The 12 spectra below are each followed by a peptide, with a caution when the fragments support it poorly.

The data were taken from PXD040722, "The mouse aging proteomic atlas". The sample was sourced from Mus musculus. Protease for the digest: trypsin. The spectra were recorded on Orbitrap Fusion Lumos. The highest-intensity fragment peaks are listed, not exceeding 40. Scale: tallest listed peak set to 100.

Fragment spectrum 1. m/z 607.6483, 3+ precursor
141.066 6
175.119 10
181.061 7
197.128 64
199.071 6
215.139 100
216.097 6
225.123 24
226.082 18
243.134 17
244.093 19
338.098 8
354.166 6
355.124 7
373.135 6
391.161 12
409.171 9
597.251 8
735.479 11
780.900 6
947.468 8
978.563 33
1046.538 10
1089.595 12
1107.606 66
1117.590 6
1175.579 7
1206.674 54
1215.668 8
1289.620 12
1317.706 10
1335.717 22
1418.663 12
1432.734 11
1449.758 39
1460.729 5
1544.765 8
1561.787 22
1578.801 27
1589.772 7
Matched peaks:
y1 175.119
a2 215.139
int. EN-CO 216.097
b2-H2O 225.123
int. EN-H2O 226.082
b2 243.134
int. EN 244.093
b3-H2O 354.166
int. ENE-H2O 355.124
int. ENE 373.135
b5-H2O 597.251
y3 735.479
y10-H2O^2+ 780.900
y5 978.563
y6-H2O 1089.595
y6 1107.606
y7 1206.674
y8-H2O 1317.706
y8 1335.717
y9-NH3 1432.734
y9 1449.758
y10-NH3 1561.787
y10 1578.801
Rank 1: ELENEVENEQK(tmtpro)R (almost certain)
Calculated mass: 1819.9237 Da
Error: -0.3 ppm
Share of listed intensity explained: 73%
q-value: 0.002

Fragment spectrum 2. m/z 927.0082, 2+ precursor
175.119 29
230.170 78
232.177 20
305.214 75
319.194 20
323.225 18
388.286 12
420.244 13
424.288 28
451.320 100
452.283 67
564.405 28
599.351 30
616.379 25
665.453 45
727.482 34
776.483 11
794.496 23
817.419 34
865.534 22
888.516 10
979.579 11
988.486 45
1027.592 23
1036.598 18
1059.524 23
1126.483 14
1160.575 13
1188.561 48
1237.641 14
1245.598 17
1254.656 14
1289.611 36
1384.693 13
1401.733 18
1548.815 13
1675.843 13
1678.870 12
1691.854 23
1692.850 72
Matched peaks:
tag ion 305.214
a1 424.288
y1 451.320
b1 452.283
y2 564.405
b2 599.351
y3 665.453
y4-H2O 776.483
y4 794.496
b3 817.419
y5 865.534
y6 979.579
b5 988.486
y7 1036.598
b6 1059.524
a7 1160.575
b7 1188.561
y8-NH3 1237.641
y8 1254.656
b8 1289.611
b9-H2O 1384.693
y9 1401.733
Rank 1: (tmtpro)-FFW(diox)GNAETLK(tmtpro) (highly likely)
Calculated mass: 1852.0016 Da
Error: +0.1 ppm
Share of listed intensity explained: 62%
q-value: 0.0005
Taxon: Mus musculus

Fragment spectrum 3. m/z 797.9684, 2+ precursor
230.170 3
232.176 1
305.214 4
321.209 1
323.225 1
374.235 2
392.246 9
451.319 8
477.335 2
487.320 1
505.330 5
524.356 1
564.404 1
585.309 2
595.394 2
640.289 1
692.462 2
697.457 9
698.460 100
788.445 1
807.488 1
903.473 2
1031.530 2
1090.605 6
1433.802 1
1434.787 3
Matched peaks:
tag ion 305.214
b1 392.246
y1 451.319
a2 477.335
b2-H2O 487.320
b2 505.330
y2 564.404
int. PADN(deam)QI 640.289
y3 692.462
b5 788.445
y4 807.488
b6 903.473
b7 1031.530
y7 1090.605
Rank 1: (tmtpro)-SIPADN(deam)QIK(tmtpro) (almost certain)
Calculated mass: 1593.9223 Da
Error: -0.0 ppm
Share of listed intensity explained: 27%
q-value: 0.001
Taxon: Mus musculus

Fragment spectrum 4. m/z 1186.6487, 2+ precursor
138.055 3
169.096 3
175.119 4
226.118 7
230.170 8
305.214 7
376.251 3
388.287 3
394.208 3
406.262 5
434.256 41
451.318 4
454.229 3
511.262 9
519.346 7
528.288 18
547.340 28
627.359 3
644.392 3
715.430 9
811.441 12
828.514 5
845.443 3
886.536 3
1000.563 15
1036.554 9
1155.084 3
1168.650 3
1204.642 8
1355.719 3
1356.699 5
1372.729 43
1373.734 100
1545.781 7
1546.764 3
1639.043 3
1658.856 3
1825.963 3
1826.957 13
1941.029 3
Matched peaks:
int. PA 169.096
y1 175.119
int. PQ 226.118
tag ion 305.214
int. PAPQ 394.208
a1 406.262
b1 434.256
int. PALGD 454.229
y4-NH3 511.262
a2 519.346
y4 528.288
b2 547.340
y5 627.359
b3 644.392
b4 715.430
y7 811.441
b5 828.514
b7 1000.563
y9 1036.554
b9 1168.650
y11 1204.642
y13 1372.729
y18 1825.963
Rank 1: (tmtpro)-ELPALGDPAPAPQPSVPQQR (almost certain)
Calculated mass: 2371.2820 Da
Error: +0.3 ppm
Share of listed intensity explained: 60%
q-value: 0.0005
Taxon: Mus musculus

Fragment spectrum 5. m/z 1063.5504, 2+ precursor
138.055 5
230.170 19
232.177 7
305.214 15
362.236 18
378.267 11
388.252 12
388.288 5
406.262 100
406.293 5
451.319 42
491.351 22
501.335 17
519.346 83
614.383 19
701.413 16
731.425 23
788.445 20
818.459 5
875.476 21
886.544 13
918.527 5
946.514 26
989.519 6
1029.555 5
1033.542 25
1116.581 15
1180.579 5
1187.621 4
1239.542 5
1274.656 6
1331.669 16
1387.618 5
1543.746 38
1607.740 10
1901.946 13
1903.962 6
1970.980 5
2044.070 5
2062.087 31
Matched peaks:
tag ion 305.214
a1 378.267
b1 406.262
y1 451.319
a2 491.351
b2-H2O 501.335
b2 519.346
y2 614.383
y3 701.413
b4 731.425
y4 788.445
b5 818.459
y5 875.476
b6 946.514
b7-CH4SO 1029.555
y7 1033.542
y8-CH4SO 1116.581
b8 1180.579
b9-CH4SO 1187.621
b10-CH4SO 1274.656
y10-CH4SO 1331.669
y12-CH4SO 1543.746
y12 1607.740
Rank 1: (tmtpro)-TIPDSQM(ox)SASSSYK(tmtpro) (almost certain)
Calculated mass: 2125.0858 Da
Error: +0.2 ppm
Share of listed intensity explained: 77%
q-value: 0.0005
Taxon: Mus musculus
Specificity: one end was not made by the enzyme

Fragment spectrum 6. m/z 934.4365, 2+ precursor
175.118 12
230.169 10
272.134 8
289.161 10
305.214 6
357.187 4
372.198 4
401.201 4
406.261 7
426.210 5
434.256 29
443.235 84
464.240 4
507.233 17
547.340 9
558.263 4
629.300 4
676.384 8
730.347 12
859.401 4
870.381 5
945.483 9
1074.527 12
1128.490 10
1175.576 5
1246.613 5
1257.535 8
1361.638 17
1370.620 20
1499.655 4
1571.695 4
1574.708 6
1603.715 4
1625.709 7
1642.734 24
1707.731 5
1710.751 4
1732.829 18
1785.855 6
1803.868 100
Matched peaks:
y1 175.118
y2-NH3 272.134
y2 289.161
tag ion 305.214
y3-CH4SO 372.198
a1 406.261
b1 434.256
y4-CH4SO 443.235
y4 507.233
b2 547.340
y5-CH4SO 558.263
y6-CH4SO 629.300
b3 676.384
y7-CH4SO 730.347
b6 945.483
b7 1074.527
y11-CH4SO 1128.490
b8 1175.576
b9 1246.613
y12-CH4SO 1257.535
b10 1361.638
y13-CH4SO 1370.620
Rank 1: (tmtpro)-ELED(-h2o)ATETADAM(ox)NR (about even); or (tmtpro)-ELEDATE(-h2o)TADAM(ox)NR (less likely); or (tmtpro)-ELEDAT(-h2o)ETADAM(ox)NR (less likely)
Too few site-determining ions to place the modification firmly.
Taxon: Mus musculus

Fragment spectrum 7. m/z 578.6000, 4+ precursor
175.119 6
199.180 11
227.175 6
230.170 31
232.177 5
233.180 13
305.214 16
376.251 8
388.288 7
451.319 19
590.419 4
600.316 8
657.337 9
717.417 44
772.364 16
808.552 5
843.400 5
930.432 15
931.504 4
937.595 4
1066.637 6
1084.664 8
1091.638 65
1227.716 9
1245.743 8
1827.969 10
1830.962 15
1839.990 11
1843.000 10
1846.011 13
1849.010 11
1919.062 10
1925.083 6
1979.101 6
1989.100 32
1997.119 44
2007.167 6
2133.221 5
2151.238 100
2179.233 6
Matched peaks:
tag ion 305.214
b1 376.251
y1 451.319
b2 808.552
b3 937.595
b4 1066.637
y3-NH3 1084.664
y5 1245.743
Rank 1: (tmtpro)-AK(tmtpro)EEGSW(diox)K(tmtpro)K(tmtpro) (about even)

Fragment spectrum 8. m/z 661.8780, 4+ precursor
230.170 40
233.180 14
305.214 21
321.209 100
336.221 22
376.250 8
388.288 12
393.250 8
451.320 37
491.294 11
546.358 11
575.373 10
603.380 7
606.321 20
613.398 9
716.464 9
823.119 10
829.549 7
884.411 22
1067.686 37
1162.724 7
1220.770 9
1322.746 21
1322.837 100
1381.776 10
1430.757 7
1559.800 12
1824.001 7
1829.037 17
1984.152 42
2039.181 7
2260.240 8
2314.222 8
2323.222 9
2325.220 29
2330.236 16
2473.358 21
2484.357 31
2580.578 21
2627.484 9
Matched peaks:
tag ion 305.214
y1 451.320
b1 491.294
b2 606.321
b4 884.411
y3-H2O 1067.686
prec^2+ 1322.746
b6 1430.757
b7 1559.800
y8 2039.181
Rank 1: (tmtpro)-WDYDK(tmtpro)NEW(ox)K(tmtpro)K(tmtpro) (about even)

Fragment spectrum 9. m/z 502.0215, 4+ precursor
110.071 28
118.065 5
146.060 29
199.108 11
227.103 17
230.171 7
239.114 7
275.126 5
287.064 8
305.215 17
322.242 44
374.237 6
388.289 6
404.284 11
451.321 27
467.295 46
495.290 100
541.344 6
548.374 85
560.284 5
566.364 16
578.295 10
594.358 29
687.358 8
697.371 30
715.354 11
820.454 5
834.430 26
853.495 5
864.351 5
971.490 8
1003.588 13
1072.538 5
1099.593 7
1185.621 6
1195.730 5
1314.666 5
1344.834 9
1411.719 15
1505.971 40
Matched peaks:
imm(H) 110.071
int. PE-CO 199.108
int. PE 227.103
int. TH 239.114
int. HH 275.126
int. HC[+45.9877] 287.064
tag ion 305.215
y1 451.321
a1 467.295
b1 495.290
y2 548.374
a2 566.364
int. PEITH 578.295
b2 594.358
y3 697.371
int. PEITHH 715.354
b4 820.454
y4 834.430
y5 971.490
y6 1072.538
y7 1185.621
y8 1314.666
y9 1411.719
Rank 1: [+304.2071]-W[+3.9949]VPEITHHC[+45.9877]PK[+304.2071] (about even)

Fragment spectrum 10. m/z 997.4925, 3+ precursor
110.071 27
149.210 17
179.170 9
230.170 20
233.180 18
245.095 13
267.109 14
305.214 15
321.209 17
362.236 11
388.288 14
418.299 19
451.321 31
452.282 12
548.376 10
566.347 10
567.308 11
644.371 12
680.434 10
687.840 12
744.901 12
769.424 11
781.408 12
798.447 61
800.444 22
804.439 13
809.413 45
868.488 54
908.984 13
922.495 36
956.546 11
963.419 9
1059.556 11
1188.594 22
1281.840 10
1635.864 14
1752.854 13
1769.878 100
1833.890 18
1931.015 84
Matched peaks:
imm(H) 110.071
tag ion 305.214
y1 451.321
b1 452.282
y2 566.347
b2 567.308
b9^2+ 687.840
y4 800.444
b4 809.413
b5 922.495
y6 956.546
b6 1059.556
b7 1188.594
Rank 1: (tmtpro)-FDNQIHEADTTENQSGVSFDK(tmtpro) (almost certain)
Calculated mass: 2989.4551 Da
Error: +0.2 ppm
Share of listed intensity explained: 30%
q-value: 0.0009
Taxon: Mus musculus
Specificity: one end was not made by the enzyme

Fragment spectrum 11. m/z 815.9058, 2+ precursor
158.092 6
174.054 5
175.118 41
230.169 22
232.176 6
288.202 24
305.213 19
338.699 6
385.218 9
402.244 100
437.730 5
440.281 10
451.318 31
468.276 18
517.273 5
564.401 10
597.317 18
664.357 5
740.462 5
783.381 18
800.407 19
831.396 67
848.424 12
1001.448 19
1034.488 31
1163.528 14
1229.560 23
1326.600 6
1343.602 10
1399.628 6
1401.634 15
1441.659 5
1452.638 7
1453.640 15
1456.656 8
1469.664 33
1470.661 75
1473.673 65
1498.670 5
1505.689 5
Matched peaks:
y1-NH3 158.092
y1 175.118
y2 288.202
tag ion 305.213
y3-NH3 385.218
y3 402.244
a1 440.281
b1 468.276
y4 517.273
b2 597.317
b4 783.381
y6-NH3 831.396
y6 848.424
b5 1001.448
y8 1034.488
y9 1163.528
b7 1229.560
b8 1343.602
Rank 1: (tmtpro)-YEGEW(diox)LDNLR (highly likely)
Calculated mass: 1629.7959 Da
Error: +0.7 ppm
Share of listed intensity explained: 55%
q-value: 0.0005
Taxon: Mus musculus

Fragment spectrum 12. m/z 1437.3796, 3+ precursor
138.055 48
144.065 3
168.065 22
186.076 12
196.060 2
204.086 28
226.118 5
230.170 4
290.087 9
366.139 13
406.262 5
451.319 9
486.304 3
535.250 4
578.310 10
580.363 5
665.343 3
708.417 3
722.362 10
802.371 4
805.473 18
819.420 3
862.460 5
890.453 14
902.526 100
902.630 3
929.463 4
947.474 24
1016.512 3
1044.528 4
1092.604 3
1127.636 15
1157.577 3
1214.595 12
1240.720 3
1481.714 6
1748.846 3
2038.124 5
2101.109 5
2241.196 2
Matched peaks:
int. PQ 226.118
b1 406.262
y1 451.319
int. PP(ox)GPP(ox)G 535.250
b3 578.310
y2 580.363
b4 665.343
y3 708.417
b5 722.362
y4 805.473
b6 819.420
a7 862.460
b7 890.453
y5 902.526
b8-H2O 929.463
b8 947.474
b9 1044.528
y7 1127.636
b10 1157.577
b11 1214.595
y8 1240.720
b14 1481.714
b17 1748.846
Rank 1: (tmtpro)-TGDSGPAGPP(ox)GPP(ox)GP(ox)PGP(ox)PGPPSGGYDFSFLPQPPQEK(tmtpro) (less likely); or (tmtpro)-TGDSGPAGPP(ox)GP(ox)PGPP(ox)GP(ox)PGPPSGGYDFSFLPQPPQEK(tmtpro) (less likely); or (tmtpro)-TGDSGPAGPP(ox)GP(ox)PGP(ox)PGPP(ox)GPPSGGYDFSFLPQPPQEK(tmtpro) (less likely)
Too few site-determining ions to place the modification firmly.